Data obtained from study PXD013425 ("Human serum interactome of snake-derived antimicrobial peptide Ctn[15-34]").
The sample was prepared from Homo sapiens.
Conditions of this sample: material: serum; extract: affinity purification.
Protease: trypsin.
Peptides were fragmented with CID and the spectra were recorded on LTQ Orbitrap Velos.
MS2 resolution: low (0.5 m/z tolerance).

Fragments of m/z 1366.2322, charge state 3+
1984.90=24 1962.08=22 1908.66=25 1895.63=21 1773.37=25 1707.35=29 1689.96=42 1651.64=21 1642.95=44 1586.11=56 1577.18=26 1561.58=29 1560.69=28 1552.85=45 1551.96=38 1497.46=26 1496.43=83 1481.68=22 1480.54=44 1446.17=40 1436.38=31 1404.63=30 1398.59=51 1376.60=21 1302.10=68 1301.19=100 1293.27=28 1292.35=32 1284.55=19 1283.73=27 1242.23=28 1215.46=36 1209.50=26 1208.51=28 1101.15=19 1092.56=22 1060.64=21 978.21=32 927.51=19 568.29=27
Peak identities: {"y22++": 1301.19, "b13": 1496.43, "y27++": 1586.11, "y20++": 1215.46, "y7": 978.21, "y9": 1208.51, "y9 13C": 1209.50, "b13 13C": 1497.46, "b18": 1984.90, "b34++": 1962.08, "b33-H2O++ or b33-NH3++": 1895.63, "b15-NH3": 1651.64}
Possible sequences:
* C(+39.99)DPTEVELDNQIVTATQSNIC(+57.02)DEDSATETC(+57.02)YTYDR - 35%
Neutral mass: 4095.675 Da